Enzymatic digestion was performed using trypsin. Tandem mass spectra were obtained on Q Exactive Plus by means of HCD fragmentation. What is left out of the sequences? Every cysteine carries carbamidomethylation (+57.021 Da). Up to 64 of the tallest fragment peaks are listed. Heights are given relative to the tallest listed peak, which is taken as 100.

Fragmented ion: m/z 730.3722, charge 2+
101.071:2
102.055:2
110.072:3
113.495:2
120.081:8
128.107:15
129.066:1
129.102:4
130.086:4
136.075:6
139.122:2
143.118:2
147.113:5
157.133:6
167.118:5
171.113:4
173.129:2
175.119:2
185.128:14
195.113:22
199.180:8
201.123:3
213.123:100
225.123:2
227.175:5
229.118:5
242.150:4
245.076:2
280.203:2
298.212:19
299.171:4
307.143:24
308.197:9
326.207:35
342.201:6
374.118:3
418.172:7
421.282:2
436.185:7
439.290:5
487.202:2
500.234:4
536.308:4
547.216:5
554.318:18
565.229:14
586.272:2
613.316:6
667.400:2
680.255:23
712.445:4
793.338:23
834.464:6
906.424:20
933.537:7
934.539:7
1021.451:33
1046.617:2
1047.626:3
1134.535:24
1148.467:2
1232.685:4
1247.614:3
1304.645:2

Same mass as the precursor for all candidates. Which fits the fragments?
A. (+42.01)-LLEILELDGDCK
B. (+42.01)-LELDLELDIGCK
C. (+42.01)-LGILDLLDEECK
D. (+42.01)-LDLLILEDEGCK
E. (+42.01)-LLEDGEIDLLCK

Candidate C. Matched b and y ions by option: 3 for A, 3 for B, 16 for C, 3 for D and 3 for E.

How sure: 85%
Peak identities: 102.055 = E immonium | 128.107 = a1+ | 129.102 = y1-H2O+ | 130.086 = y1-NH3+ | 143.118 = int(GI-CO) | 147.113 = y1+ | 171.113 = int(GI) | 185.128 = a2+ | 195.113 = b2-H2O+ | 199.180 = int(IL-CO) | 201.123 = int(LD-CO) | 213.123 = b2+ | 227.175 = int(IL) | 229.118 = int(LD) | 245.076 = int(DE) | 298.212 = a3+ | 307.143 = y2+ | 308.197 = b3-H2O+ | 326.207 = b3+ | 342.201 = int(ILD) | 374.118 = int(DEE) | 418.172 = y3-H2O+ | 421.282 = b4-H2O+ | 436.185 = y3+ | 439.290 = b4+ | 487.202 = int(LDEE) | 536.308 = b5-H2O+ | 547.216 = y4-H2O+ | 554.318 = b5+ | 565.229 = y4+ | 667.400 = b6+ | 680.255 = y5+ | 793.338 = y6+ | 906.424 = y7+ | 1021.451 = y8+ | 1134.535 = y9+ | 1247.614 = y10+ | 1304.645 = y11+